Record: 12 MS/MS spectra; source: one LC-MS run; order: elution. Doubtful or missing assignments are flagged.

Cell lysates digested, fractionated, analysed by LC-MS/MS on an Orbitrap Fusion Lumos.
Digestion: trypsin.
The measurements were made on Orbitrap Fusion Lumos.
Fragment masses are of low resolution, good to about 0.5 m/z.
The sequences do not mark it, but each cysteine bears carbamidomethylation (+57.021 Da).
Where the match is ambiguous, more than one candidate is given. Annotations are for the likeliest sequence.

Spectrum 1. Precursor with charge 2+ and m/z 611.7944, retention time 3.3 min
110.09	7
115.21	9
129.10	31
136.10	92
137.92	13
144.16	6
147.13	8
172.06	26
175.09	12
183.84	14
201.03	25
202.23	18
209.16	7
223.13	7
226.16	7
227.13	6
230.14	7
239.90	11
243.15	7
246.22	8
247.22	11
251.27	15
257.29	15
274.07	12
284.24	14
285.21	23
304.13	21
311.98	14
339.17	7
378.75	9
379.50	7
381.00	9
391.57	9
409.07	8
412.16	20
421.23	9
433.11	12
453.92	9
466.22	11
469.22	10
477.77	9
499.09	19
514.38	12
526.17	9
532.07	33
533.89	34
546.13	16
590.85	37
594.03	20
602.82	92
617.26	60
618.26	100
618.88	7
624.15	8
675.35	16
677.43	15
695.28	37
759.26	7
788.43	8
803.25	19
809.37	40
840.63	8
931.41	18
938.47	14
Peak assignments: 147.13 (y1 +K), 284.24 (y2 +H), 412.16 (y4 +GA), 469.22 (y5 +G), 695.28 (y7 +PE), 809.37 (y8 +N), 938.47 (y9 +E), 172.06 (b2 +NG), 285.21 (b3 +L), 129.10 (y1-H2O), 339.17 (y7-H2O 2+), 144.16 (a2), 257.29 (a3), 602.82 (p-H2O 2+), 110.09 (Imm-H)
Top hit: NGLENPEGGAHK, 0.95
Mods: none | Matched intensity: 29% | Bond coverage: 8 of 11

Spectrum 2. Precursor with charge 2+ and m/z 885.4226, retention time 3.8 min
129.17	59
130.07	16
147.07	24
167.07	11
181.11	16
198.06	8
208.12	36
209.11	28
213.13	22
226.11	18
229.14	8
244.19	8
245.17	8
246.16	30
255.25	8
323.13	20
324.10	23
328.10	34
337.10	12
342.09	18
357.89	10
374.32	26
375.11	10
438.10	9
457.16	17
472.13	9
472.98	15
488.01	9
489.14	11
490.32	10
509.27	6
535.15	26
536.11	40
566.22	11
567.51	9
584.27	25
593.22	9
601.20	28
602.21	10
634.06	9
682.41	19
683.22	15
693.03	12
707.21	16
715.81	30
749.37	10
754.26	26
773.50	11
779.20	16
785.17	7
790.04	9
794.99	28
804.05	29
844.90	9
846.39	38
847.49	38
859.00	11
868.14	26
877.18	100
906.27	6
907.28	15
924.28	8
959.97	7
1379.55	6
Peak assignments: 147.07 (y1 +K), 246.16 (y2 +V), 374.32 (y3 +K), 749.37 (y6 +MED), 846.39 (y7 +P), 488.01 (y8 2+ +K), 715.81 (y12 2+), 226.11 (b2 +QP), 438.10 (b4 +DP), 924.28 (b8), 129.17 (y1-H2O), 229.14 (y2-NH3), 208.12 (b2-H2O), 323.13 (b3-H2O), 324.10 (b3-NH3), 535.15 (b5-H2O), 536.11 (b5-NH3), 779.20 (b7-NH3), 906.27 (b8-H2O), 907.28 (b8-NH3), 1379.55 (b12-NH3), 198.06 (a2)
Top hit: QPDPDENKPMEDKVK, 0.99
Mods: none | Matched intensity: 39% | Bond coverage: 9 of 14

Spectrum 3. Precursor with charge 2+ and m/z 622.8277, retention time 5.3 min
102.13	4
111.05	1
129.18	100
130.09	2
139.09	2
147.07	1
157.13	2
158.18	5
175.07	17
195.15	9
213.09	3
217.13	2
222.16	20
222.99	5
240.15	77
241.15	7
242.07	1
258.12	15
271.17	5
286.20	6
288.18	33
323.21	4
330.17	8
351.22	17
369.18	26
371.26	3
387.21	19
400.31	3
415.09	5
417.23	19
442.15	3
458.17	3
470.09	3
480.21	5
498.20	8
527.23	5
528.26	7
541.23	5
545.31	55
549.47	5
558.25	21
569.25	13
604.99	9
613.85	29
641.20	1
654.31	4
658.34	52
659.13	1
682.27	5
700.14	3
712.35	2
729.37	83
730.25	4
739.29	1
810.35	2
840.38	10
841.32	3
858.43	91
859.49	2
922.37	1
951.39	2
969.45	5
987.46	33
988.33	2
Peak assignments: 175.07 (y1 +R), 288.18 (y2 +L), 417.23 (y3 +E), 545.31 (y4 +Q), 658.34 (y5 +L), 858.43 (y7 +LS), 987.46 (y8 +E), 558.25 (y9 2+ +Q), 258.12 (b2 +EQ), 387.21 (b3 +E), 157.13 (y1-H2O), 271.17 (y2-NH3), 527.23 (y4-H2O), 528.26 (y4-NH3), 840.38 (y7-H2O), 969.45 (y8-H2O), 240.15 (b2-H2O), 369.18 (b3-H2O), 569.25 (b5-H2O), 682.27 (b6-H2O), 810.35 (b7-H2O), 102.13 (a1), 613.85 (p-H2O 2+), 841.32 (y7-H2O iso1), 859.49 (y7 iso1), 988.33 (y8 iso1)
Top hit: EQELSLQELR, 0.70

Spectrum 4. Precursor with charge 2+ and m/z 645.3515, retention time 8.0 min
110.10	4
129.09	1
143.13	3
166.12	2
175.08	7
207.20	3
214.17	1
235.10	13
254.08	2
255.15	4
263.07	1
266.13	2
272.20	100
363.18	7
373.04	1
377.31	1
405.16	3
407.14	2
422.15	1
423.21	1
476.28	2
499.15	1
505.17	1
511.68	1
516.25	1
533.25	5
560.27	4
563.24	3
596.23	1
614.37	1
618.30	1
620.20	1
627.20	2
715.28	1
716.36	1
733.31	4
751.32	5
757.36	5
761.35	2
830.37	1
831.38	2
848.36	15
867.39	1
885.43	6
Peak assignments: 175.08 (y1 +R), 272.20 (y2 +P), 757.36 (y7), 560.27 (y10 2+ +PHQ), 405.16 (b4), 533.25 (b5 +Q), 733.31 (b7 +LS), 255.15 (y2-NH3), 143.13 (a2), 110.10 (Imm-H)
Top hit: GLPHQLSGLDPR, 0.99
Mods: none | Matched intensity: 60% | Bond coverage: 6 of 11

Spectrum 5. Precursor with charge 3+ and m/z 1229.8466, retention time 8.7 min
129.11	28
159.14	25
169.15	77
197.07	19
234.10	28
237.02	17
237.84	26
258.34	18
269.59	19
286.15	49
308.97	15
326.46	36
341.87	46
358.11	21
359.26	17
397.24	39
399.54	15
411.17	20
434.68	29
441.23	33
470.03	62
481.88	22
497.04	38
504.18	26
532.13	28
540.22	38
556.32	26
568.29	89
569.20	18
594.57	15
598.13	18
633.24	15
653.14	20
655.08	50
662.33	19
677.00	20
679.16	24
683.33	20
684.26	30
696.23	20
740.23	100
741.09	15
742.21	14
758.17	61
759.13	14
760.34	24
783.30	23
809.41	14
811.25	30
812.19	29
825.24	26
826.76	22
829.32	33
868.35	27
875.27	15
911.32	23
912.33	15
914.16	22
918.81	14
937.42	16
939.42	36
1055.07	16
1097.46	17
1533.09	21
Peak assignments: 234.10 (y2 +SK), 397.24 (y3 +Y), 568.29 (y5 +GN), 696.23 (y6 +Q), 825.24 (y7 +E), 286.15 (b2 +RE), 497.04 (b5 +PGG), 683.33 (b6 +W), 740.23 (b7 +G), 811.25 (b8 +A), 868.35 (b9 +G), 434.68 (b9 2+), 939.42 (b10 +A), 470.03 (b10 2+), 1097.46 (b12 +SA), 598.13 (b13 2+ +P), 826.76 (b17 2+), 679.16 (y6-NH3), 918.81 (b19-H2O 2+), 783.30 (a8), 129.11 (a1 or y1-H2O), 159.14 (Imm-W), 569.20 (y5 iso1), 741.09 (b7 iso1)
Top hit: REPGGWGAGASAPVEDDSDAETYGEENDEQGNYSK, 0.90
Mods: none | Matched intensity: 44% | Bond coverage: 15 of 34

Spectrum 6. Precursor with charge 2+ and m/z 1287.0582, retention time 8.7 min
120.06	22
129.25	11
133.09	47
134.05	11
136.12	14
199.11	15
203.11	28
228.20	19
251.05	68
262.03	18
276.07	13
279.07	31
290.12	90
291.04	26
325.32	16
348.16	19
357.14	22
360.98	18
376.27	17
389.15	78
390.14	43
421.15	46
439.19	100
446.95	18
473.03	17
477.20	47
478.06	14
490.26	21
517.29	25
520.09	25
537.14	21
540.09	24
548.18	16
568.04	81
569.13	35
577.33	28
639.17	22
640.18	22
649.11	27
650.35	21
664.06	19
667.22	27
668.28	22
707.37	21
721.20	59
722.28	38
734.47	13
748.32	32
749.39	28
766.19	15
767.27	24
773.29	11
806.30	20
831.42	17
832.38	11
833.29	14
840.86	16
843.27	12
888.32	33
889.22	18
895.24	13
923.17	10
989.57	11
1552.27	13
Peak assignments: 389.15 (y3 +NKK), 490.26 (y4 +T), 577.33 (y5 +S), 748.32 (y7 +GN), 840.86 (y15 2+), 279.07 (b2 +FM), 439.19 (b3 +C), 568.04 (b4 +E), 667.22 (b5 +V), 262.03 (b2-NH3), 421.15 (b3-H2O), 251.05 (a2), 540.09 (a4), 639.17 (a5), 767.27 (a6), 136.12 (Imm-Y), 569.13 (b4 iso1)
Top hit: FMCEVQVEGYNYTGM(+15.99)GNSTNKK, 0.90
Mods: oxidation on M15 | Matched intensity: 38% | Bond coverage: 9 of 21

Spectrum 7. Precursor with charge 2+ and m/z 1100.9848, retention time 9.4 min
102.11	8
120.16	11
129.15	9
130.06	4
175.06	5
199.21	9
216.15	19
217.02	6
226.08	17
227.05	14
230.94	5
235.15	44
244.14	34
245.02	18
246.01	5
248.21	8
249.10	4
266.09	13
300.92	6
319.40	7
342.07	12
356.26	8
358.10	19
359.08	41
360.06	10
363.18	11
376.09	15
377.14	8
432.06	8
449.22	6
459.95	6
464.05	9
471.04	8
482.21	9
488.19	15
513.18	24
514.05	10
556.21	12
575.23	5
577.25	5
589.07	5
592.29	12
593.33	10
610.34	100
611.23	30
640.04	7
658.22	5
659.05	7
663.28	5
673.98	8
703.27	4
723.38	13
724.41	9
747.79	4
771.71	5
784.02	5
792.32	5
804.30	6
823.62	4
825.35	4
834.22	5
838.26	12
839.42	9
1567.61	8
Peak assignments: 248.21 (y2 +TK), 376.09 (y3 +Q), 513.18 (y4 +H), 610.34 (y5 +P), 723.38 (y6 +L), 838.26 (y7 +D), 577.25 (y10 2+ +DAE), 784.02 (y14 2+), 244.14 (b2 +NE), 359.08 (b3 +D), 488.19 (b4 +E), 129.15 (y1-H2O), 358.10 (y3-H2O), 592.29 (y5-H2O), 226.08 (b2-H2O), 342.07 (b3-NH3), 471.04 (b4-NH3), 216.15 (a2), 459.95 (a4), 120.16 (Imm-F), 360.06 (b3 iso1), 514.05 (y4 iso1), 611.23 (y5 iso1)
Top hit: NEDEFGLNEDAEDLPHQTK, 0.99
Mods: none | Matched intensity: 57% | Bond coverage: 11 of 18

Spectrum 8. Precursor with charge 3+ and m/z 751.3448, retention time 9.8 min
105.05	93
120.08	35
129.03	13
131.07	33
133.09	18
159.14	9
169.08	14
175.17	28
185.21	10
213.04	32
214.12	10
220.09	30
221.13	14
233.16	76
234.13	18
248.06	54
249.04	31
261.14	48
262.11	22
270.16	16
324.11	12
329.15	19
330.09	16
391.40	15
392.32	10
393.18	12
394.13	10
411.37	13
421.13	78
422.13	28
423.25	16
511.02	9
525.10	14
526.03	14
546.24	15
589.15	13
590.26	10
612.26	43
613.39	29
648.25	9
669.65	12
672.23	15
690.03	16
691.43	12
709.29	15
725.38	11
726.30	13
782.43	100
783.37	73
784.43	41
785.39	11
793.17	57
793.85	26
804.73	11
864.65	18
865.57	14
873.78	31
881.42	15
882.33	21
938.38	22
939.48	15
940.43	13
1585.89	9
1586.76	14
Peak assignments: 175.17 (y1 +R), 411.37 (y3 +HV), 525.10 (y4 +N), 612.26 (y5 +S), 725.38 (y6 +L), 782.43 (y7 +G), 881.42 (y8 +V), 938.38 (y9 +G), 709.29 (y13 2+), 793.17 (y15 2+ +PA), 248.06 (b2 +SC), 393.18 (y3-H2O), 220.09 (a2), 120.08 (Imm-F), 939.48 (y9 iso1)
Top hit: SCPYCPATFETGVGLSNHVR, 0.99
Mods: only the fixed ones | Matched intensity: 29% | Bond coverage: 11 of 19

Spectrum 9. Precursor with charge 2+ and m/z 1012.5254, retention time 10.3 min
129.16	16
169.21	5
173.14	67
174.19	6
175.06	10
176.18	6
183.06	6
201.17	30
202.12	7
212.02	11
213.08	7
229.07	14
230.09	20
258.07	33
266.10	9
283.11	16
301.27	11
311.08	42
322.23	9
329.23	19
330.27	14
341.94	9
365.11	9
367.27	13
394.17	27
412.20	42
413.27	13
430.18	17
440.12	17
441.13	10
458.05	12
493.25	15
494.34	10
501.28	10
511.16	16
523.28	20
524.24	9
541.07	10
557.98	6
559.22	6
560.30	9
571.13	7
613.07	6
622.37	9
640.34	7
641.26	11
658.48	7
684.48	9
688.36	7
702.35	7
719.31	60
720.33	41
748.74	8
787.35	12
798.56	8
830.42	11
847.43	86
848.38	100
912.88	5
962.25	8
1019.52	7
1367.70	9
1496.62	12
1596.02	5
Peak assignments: 175.06 (y1 +R), 322.23 (y2 +F), 523.28 (y4 +SN), 622.37 (y5 +V), 719.31 (y6 +P), 847.43 (y7 +K), 1019.52 (y9 +GD), 848.38 (y15 2+), 912.88 (y17 2+ +GA), 962.25 (y18 2+ +V), 201.17 (b2 +TV), 258.07 (b3 +G), 329.23 (b4 +A), 430.18 (b5 +T), 658.48 (b7 +VE), 702.35 (y6-NH3), 830.42 (y7-NH3), 183.06 (b2-H2O), 311.08 (b4-H2O), 412.20 (b5-H2O), 511.16 (b6-H2O), 640.34 (b7-H2O), 641.26 (b7-NH3), 787.35 (b8-H2O), 173.14 (a2), 230.09 (a3), 501.28 (a6), 413.27 (b5-H2O iso1), 524.24 (y4 iso1)
Top hit: TVGATVEFTVGDKPVSNFR, 0.99
Mods: none | Matched intensity: 64% | Bond coverage: 13 of 18

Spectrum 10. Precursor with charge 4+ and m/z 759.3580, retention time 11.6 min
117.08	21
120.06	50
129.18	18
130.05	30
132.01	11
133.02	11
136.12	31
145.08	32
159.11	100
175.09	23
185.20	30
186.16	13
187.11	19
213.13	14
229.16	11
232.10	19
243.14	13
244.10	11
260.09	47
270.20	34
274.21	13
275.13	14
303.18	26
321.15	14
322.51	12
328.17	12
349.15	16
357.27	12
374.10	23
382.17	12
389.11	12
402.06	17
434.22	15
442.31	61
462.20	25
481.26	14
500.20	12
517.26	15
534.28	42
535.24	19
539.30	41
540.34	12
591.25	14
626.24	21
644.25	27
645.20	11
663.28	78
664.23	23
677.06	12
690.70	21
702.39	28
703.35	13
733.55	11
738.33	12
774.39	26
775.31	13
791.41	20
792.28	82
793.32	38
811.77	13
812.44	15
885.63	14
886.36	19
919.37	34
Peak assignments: 175.09 (y1 +R), 303.18 (y2 +Q), 374.10 (y3 +A), 534.28 (y4 +C), 663.28 (y5 +E), 792.28 (y6 +E), 500.20 (b6), 644.25 (b8 +GS), 791.41 (b9 +F), 919.37 (b10 +Q), 885.63 (b18 2+), 539.30 (b7-H2O), 626.24 (b8-H2O), 774.39 (b9-NH3), 120.06 (Imm-F), 159.11 (Imm-W), 535.24 (y4 iso1), 540.34 (b7-H2O iso1), 664.23 (y5 iso1), 793.32 (y6 iso1)
Top hit: KGSVGAGSFQLPGGHLEFGETWEECAQR, 0.99
Mods: only the fixed ones | Matched intensity: 47% | Bond coverage: 11 of 27

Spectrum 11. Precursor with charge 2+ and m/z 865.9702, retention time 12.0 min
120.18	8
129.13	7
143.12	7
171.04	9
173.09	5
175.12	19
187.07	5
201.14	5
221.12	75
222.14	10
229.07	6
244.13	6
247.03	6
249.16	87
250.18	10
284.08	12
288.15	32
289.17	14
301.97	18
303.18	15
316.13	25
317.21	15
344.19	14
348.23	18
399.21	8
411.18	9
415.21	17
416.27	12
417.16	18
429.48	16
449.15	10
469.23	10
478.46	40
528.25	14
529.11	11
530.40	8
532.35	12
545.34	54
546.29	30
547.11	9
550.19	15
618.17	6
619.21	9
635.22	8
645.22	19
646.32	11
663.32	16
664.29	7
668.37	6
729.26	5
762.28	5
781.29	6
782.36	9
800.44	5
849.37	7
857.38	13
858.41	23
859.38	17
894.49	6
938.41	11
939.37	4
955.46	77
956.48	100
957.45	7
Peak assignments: 175.12 (y1 +R), 288.15 (y2 +L), 545.34 (y4 +KE), 858.41 (y7 +PTD), 955.46 (y8 +P), 478.46 (y8 2+), 249.16 (b2 +TF), 348.23 (b3 +V), 550.19 (b5 +SD), 663.32 (b6 +L), 399.21 (y3-H2O), 528.25 (y4-NH3), 645.22 (b6-H2O), 221.12 (a2), 635.22 (a6), 417.16 (b4-H2O or y3), 120.18 (Imm-F), 646.32 (b6-H2O iso1), 664.29 (b6 iso1)
Top hit: TFVSDLLPPTDKELR, 0.99
Mods: none | Matched intensity: 50% | Bond coverage: 9 of 14

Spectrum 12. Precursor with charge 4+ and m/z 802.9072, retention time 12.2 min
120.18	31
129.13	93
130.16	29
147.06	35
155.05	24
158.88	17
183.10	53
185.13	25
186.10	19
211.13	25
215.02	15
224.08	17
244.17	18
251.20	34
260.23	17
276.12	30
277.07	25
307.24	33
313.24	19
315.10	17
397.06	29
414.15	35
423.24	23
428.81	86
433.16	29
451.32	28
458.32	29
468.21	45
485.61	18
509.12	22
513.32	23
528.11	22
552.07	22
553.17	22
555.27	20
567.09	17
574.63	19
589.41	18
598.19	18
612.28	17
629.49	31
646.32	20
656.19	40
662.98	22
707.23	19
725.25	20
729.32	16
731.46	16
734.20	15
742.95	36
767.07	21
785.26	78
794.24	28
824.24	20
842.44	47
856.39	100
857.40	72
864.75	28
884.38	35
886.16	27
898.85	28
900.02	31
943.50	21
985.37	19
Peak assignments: 147.06 (y1 +K), 260.23 (y2 +L), 646.32 (y5 +QEE), 856.39 (y7 +PL), 428.81 (y7 2+), 276.12 (b2 +FK), 423.24 (b3 +F), 552.07 (b4 +E), 742.95 (b12 2+), 864.75 (b15 2+ +GEG), 900.02 (b16 2+ +A), 943.50 (b17 2+ +S), 629.49 (b17 3+), 785.26 (b24 3+), 129.13 (y1-H2O), 729.32 (b6-NH3), 884.38 (b7-H2O), 120.18 (Imm-F), 158.88 (Imm-W)
Top hit: FKFEPPREPGWLGEGASPGAGGGAPLQEELK, 0.90
Mods: none | Matched intensity: 39% | Bond coverage: 11 of 30